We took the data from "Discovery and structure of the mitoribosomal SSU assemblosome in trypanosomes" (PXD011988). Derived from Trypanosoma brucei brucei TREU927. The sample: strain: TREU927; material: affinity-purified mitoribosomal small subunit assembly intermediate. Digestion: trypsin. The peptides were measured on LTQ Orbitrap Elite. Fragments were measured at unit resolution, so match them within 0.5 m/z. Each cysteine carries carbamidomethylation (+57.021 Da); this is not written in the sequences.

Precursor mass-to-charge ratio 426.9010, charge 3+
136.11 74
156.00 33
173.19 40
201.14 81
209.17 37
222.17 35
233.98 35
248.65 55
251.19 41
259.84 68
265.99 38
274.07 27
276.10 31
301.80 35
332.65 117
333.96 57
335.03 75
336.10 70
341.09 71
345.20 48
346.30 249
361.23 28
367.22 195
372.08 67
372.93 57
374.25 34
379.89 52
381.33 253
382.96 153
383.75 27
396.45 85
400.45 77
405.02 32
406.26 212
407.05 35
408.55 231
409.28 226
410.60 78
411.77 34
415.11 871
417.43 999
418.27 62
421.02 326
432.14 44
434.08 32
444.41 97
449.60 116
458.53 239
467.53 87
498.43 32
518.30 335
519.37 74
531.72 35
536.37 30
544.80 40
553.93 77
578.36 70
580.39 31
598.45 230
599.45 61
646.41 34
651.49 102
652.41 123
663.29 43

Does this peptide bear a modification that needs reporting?
No modifications to list.

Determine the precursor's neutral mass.
1277.681 Da, the result of (m/z minus 1.00728) times 3.

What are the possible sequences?
* RILNTYTAGNR (very likely)

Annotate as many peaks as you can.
{"346.30": "y3", "417.43": "y4", "518.30": "y5", "598.45": "b5", "381.33": "b6++", "467.53": "b8++", "458.53": "b8-H2O++", "421.02": "prec-H2O+++", "136.11": "Imm-Y", "418.27": "y4 iso1", "519.37": "y5 iso1", "599.45": "b5 iso1"}

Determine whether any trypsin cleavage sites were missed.
1: after R1.

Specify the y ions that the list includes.
y3, y4 and y5.

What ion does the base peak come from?
The m/z 417.43 peak is y4, meaning the last 4 residues (AGNR), charge 1+.

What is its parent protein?
Uncharacterized protein (Tb10.406.0510, Q389T7), residues 215 to 225.